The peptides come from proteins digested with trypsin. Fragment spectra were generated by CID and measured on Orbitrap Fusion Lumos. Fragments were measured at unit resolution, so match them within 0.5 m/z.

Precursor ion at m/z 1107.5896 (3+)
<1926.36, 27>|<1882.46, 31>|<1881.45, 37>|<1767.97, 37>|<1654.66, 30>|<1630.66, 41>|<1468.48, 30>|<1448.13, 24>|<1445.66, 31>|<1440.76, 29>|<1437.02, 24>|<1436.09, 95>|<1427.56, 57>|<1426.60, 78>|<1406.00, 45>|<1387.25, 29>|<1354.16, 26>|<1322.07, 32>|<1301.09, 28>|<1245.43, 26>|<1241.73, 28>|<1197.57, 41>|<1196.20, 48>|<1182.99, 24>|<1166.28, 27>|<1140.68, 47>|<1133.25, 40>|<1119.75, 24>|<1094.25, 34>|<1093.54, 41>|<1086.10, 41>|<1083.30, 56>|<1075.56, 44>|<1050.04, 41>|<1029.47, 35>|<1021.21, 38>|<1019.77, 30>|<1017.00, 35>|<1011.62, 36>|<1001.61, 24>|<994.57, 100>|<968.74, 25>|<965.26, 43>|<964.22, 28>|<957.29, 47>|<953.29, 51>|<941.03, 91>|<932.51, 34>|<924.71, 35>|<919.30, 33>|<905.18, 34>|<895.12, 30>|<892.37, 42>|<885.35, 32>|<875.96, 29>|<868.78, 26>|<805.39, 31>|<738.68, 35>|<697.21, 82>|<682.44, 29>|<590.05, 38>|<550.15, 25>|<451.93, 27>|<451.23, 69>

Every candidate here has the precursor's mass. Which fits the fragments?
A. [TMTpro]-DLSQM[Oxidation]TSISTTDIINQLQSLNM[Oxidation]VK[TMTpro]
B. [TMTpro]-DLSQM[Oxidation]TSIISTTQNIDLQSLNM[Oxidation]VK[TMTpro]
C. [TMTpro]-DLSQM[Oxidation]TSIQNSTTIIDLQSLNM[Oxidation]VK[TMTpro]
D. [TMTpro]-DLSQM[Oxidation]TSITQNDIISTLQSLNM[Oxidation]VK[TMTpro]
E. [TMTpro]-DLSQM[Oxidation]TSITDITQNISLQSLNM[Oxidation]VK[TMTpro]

D.

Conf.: 0.99
Ions assigned: 451.23 = y1; 550.15 = y2; 697.21 = y3; 1011.62 = y6; 1440.76 = y10; 1119.75 = y17^2+; 895.12 = b5; 1083.30 = b7; 1654.66 = b12; 941.03 = b14^2+; 1436.09 = b23^2+; 1426.60 = b23-H2O^2+